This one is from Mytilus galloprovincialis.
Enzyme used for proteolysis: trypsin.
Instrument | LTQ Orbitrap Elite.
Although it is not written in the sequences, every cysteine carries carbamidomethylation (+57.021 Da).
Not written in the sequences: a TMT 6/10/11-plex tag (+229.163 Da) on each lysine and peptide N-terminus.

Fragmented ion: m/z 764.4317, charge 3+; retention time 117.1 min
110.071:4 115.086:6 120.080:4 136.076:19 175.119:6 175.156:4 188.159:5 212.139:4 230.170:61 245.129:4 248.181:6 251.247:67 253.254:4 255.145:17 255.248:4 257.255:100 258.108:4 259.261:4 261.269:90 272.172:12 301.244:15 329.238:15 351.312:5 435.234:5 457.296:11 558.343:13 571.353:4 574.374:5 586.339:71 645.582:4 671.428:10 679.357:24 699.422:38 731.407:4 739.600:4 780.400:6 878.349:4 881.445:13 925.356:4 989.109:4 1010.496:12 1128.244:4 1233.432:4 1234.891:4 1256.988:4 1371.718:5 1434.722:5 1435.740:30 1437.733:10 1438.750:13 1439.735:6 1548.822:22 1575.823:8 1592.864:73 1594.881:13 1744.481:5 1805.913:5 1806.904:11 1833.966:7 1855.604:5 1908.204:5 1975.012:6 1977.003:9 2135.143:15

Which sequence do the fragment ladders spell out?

Neutral precursor mass: 2290.273 Da, from m/z 764.4317 at charge 3+.

From the C-terminus, the y series, with water plus one proton (19.018) as its origin:
y1 175.119: +156.101 = R
y2 272.172: +97.053 = P
y3 435.234: +163.062 = Y
y5 679.357: +244.123 = a gap that could be F + P, or L/I + M
y6 780.400: +101.043 = T
y7 881.445: +101.045 = T
y8 1010.496: +129.051 = E
y? 1592.864: +582.368 = an open gap
From the final y ion to the full peptide (MH+): 698.42 = an open gap

b series, read from the N-terminus, beginning at a proton (1.007):
b1 329.238: +328.231 = V with the terminal +229.16
b2 457.296: +128.058 = Q
b3 586.339: +129.043 = E
b4 699.422: +113.083 = L/I

From these steps alone: VQEL[582.368]ETT[244.123]YPR. L stands for leucine or isoleucine, which have the same mass.

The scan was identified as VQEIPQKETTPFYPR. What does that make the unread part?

582.368 Da is PQK[TMT6plex], whose residues add up to 582.369.
244.123 Da is PF, whose residues add up to 244.121.
Calculated mass 2290.273 Da; observed 2290.273 Da.

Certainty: confident
Marked peaks: 175.12 is y1, 272.17 is y2, 435.23 is y3, 679.36 is y5, 780.40 is y6, 881.45 is y7, 1010.50 is y8, 1592.86 is y11, 329.24 is b1, 457.30 is b2, 586.34 is b3, 699.42 is b4, 255.15 is y2-NH3, 1575.82 is y11-NH3, 301.24 is a1, 558.34 is a3, 671.43 is a4, 120.08 is immonium F, 136.08 is immonium Y, 230.17 is cleaved tag